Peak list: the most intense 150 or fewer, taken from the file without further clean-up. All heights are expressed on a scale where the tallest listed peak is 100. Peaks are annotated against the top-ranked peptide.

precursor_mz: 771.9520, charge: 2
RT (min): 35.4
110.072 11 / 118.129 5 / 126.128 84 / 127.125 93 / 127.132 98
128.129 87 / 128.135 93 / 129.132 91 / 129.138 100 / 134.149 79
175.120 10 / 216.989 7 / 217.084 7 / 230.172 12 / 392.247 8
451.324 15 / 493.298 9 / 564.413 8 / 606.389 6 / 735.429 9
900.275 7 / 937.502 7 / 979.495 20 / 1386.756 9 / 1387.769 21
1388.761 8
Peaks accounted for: 129.138 = tag reporter, 127.132 = tag reporter, 127.125 = tag reporter, 128.135 = tag reporter, 129.132 = tag reporter, 128.129 = tag reporter, 126.128 = tag reporter, 134.149 = tag reporter, 979.495 = b6, 451.324 = y1, 493.298 = b2, 735.429 = b4, 564.413 = y2, 392.247 = b1, 937.502 = y5, 606.389 = b3
Proposed sequence: (tmtpro)-STIEEDLK(tmtpro) [50%] or (tmtpro)-STLEEDLK(tmtpro) [50%]
These differ only by I and L, which have the same mass.
Observed mass: 1541.889 Da

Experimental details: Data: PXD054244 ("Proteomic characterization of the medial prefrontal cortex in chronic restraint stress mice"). The biological material was derived from Mus musculus. Sample conditions: material: medial prefrontal cortex. The protease here was trypsin. Which instrument? Orbitrap Fusion Lumos.